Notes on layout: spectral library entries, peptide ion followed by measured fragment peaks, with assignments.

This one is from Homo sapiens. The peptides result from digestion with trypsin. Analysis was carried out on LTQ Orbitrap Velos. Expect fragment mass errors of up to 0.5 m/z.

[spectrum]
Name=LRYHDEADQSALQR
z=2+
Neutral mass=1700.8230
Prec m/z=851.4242
m/z (Th)   Height     Ion
470.4      3
476.2      2
511.3      2
567.5      3
570.3      6          b4
571.2      3          b4 M+1
576.9      2
587.5      2
590.4      3
613.3      3
622.8      3
630.0      2
634.7      3
635.6      6
644.1      2
657.7      4
668.3      7          b5-NH3
669.8      2
685.2      100        b5
686.4      24
695.9      2
702.4      79         y6
703.5      8          y6 M+1
705.0      3
706.5      3
709.2      5
713.8      7
714.5      2
722.9      5
725.6      4
764.9      3
766.6      6
769.8      6
775.6      2
778.7      13
783.7      3
786.0      6
787.8      5
791.5      6
792.9      3
797.2      2
798.6      9
799.3      2
801.9      7
803.3      4
810.1      2
813.1      4
814.4      12         b6
816.1      12
817.5      5
818.7      5
819.8      4
821.6      4
824.0      3
826.0      5
829.8      9
833.3      11
834.0      18
834.9      10
837.0      2
839.2      5
839.9      4
841.8      3
842.6      24         parent-H2O^2
870.3      3
886.7      4
888.5      13         y8
889.4      2          y8 M+1
892.7      3
916.8      3
931.4      3
983.3      4          b8-NH3
993.1      6
999.5      8          y9-H2O
1000.4     63         b8
1001.3     19         b8 M+1
1017.3     56         y9
1018.4     15         y9 M+1
1029.4     2
1054.5     4
1123.7     2
1128.5     3          b9
1132.2     6
1138.7     3
1161.4     2
1186.1     2
1186.8     3
1217.9     2
1223.0     3
1226.4     2
1232.4     2
1236.9     2
1269.4     4
1286.6     4          b11
1288.8     3
1386.7     2
1399.7     4          b12
1432.4     5
1527.4     5
1528.4     8
Assignment confidence: very high

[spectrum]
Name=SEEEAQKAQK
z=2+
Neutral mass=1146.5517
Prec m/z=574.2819
m/z (Th)   Height     Ion
168.9      2
175.1      1
185.1      8
196.1      7
209.1      3
215.3      3
217.2      43         b2
221.4      1
278.1      3
280.2      5
298.2      5
312.2      4
346.1      24         b3 or y3
370.0      7
372.4      6
380.2      2
412.1      3
423.2      1
427.4      5
433.9      5
443.1      4
445.2      27
450.4      4
457.1      9          b4-H2O
458.6      14
461.4      3
465.1      3
466.2      8
466.8      3
468.9      3
475.3      4          b4
486.4      3
505.3      1
512.4      4
514.6      2
524.3      6
525.8      6
538.1      1
544.6      2
546.2      1          b5
547.9      2
556.4      19
557.2      5
560.3      75
561.6      4
562.2      10
563.2      4
565.2      20         parent-H2O^2
566.0      4
566.7      5
585.2      1
605.7      2
666.9      4
673.3      23         y6
674.4      4
695.5      4
701.8      1
703.4      2
704.3      4
737.5      3
745.1      5
771.4      2
779.3      4
802.5      48         y7
803.4      5          y7 M+1
850.1      10
901.7      6
902.6      3
931.4      100        y8
932.3      4          y8 M+1
945.2      4
963.1      8
967.6      4
987.5      5
1035.9     1
1065.2     3
Assignment confidence: high